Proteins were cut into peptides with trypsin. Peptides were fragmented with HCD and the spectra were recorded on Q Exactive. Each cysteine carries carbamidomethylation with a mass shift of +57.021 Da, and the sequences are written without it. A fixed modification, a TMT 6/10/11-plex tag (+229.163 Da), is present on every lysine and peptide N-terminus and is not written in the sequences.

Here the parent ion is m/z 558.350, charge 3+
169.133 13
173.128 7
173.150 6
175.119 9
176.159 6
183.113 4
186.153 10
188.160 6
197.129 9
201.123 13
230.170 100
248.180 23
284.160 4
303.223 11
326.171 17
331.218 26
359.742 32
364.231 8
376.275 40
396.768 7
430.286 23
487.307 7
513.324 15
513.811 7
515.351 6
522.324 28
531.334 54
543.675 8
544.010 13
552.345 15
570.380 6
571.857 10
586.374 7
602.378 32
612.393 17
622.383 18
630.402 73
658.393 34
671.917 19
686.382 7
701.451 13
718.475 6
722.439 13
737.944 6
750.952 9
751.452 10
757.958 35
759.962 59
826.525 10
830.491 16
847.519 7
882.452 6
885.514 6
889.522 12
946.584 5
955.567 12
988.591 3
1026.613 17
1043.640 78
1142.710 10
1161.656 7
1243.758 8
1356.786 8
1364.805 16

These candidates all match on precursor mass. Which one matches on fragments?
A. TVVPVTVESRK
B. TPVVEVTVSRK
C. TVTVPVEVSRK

TVTVPVEVSRK, labeled C. b and y ions matched to peaks: 8 for A, 6 for B and 18 for C.

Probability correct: 0.99
What each peak is:
169.13 int. VP-CO
173.13 int. VT-CO
183.11 int. VT-H2O
197.13 int. VP
201.12 int. VT
230.17 tag ion
303.22 a1
326.17 int. PVE
331.22 b1
359.74 y4^2
376.28 y1
430.29 b2
513.32 b3-H2O
513.81 y7-NH3^2
515.35 y2-NH3
522.32 y7^2
531.33 b3
552.35 precursor-H2O^3
571.86 y8^2
602.38 y3-NH3
612.39 b4-H2O
622.38 y9^2
630.40 b4
671.92 y10^2
701.45 y4-NH3
718.48 y4
826.53 b6
830.49 y5-NH3
847.52 y5
946.58 y6
955.57 b7
1026.61 y7-NH3
1043.64 y7
1142.71 y8
1243.76 y9